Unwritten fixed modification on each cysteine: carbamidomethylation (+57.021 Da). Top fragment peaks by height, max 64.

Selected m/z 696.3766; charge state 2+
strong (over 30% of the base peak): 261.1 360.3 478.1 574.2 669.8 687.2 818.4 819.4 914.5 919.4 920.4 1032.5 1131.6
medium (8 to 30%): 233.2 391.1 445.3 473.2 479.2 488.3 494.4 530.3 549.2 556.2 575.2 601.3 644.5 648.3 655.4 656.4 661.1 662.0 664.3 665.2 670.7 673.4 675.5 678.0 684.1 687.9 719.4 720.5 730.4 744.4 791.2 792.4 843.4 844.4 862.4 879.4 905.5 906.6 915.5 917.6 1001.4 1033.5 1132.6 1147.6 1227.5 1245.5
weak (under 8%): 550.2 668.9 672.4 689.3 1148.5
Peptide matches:
1. IFVLGAELASDEK, 99%
Calculated mass: 1390.7344 Da; Precursor mass error: +3.1 ppm; Explained intensity: 51%; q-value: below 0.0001; Precursor neutral mass: 1390.739 Da
Explained peaks:
- y3+, 391.1
- y4+, 478.1
- y5+, 549.2
- y7+, 791.2
- y8+, 862.4
- y9+, 919.4
- y10+, 1032.5
- y11+, 1131.6
- b2+, 261.1
- b3+, 360.3
- b4+, 473.2
- b5+, 530.3
- b6+, 601.3
- b7+, 730.4
- b8+, 843.4
- b9+, 914.5
- b10+, 1001.4
- b12+, 1245.5
- b12-H2O+, 1227.5
- a2+, 233.2
- a4+, 445.3
- prec-H2O++, 687.2
- y4+ isotope, 479.2
- y5+ isotope, 550.2
- y7+ isotope, 792.4
- b9+ isotope, 915.5
- y9+ isotope, 920.4
- y10+ isotope, 1033.5
- y11+ isotope, 1132.6

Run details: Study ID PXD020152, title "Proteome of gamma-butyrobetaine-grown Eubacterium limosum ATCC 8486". Species: Eubacterium limosum. Conditions of this sample: strain: ATCC 8486; genome: CP019962.1; material: cells; treatment: gamma-butyrobetaine as growth substrate; dose: 50 mM; medium: defined anaerobic low salt medium. Proteolysis was carried out with trypsin. For these measurements the instrument was Orbitrap Fusion. Fragments were measured at unit resolution, so match them within 0.5 m/z.